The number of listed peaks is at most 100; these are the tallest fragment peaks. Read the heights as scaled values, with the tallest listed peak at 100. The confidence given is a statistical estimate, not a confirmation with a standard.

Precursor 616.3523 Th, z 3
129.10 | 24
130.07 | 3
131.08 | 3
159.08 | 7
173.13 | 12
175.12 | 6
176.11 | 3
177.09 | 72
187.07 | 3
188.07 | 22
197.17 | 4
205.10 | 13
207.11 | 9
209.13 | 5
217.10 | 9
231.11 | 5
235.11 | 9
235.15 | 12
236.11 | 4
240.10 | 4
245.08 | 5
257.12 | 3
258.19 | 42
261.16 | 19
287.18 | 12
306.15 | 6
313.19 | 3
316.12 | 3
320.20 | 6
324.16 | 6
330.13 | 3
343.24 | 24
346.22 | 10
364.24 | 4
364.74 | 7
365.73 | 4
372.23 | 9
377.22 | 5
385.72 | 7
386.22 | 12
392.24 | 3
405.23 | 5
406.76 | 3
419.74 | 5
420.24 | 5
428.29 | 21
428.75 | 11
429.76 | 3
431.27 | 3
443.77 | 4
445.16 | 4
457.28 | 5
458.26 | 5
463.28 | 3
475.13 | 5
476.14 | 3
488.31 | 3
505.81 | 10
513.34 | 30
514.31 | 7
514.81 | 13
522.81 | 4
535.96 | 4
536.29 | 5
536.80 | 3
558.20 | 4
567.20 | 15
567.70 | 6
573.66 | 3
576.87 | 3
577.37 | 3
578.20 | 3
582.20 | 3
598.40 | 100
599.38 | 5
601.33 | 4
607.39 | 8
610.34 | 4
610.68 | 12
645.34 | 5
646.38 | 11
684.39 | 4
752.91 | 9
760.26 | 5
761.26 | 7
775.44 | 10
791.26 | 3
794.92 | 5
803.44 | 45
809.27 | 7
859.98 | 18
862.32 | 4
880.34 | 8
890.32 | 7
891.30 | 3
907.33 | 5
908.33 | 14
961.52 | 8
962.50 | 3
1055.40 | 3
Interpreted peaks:
mz,ion
175.12,y1 +R
488.31,y4 +SLL
646.38,y6 +SA
775.44,y7 +E
961.52,y8 +W
684.39,y11++ +RIH
752.91,y12++ +H
803.44,y13++ +T
535.96,y13+++
859.98,y14++ +I
573.66,y14+++
343.24,b3 +KIT
443.77,b7++
601.33,b9++ +WE
794.92,y13-NH3++
610.34,p-H2O+++
610.68,p-NH3+++
Match: KITHRIHWESASLLR
How sure: confident, 99%
Other contenders: none close
Modified residues: none; Monoisotopic mass: 1846.0326 Da; Precursor error: +1.3 ppm; Explained intensity: 18%; Backbone bonds with an ion: 9 of 14; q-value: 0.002; Order not shown by the fragments: R5-H7, S10-A11, S12-L14

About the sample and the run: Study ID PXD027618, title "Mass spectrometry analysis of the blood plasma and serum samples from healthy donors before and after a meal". Origin (species): Homo sapiens. Conditions of this sample: material: blood serum; clinical group: healthy; extract: endogenous peptides (below 10 kDa ultrafiltrate, C18 desalted). No protease step here; the peptides were measured undigested. Spectrometer: Q Exactive HF.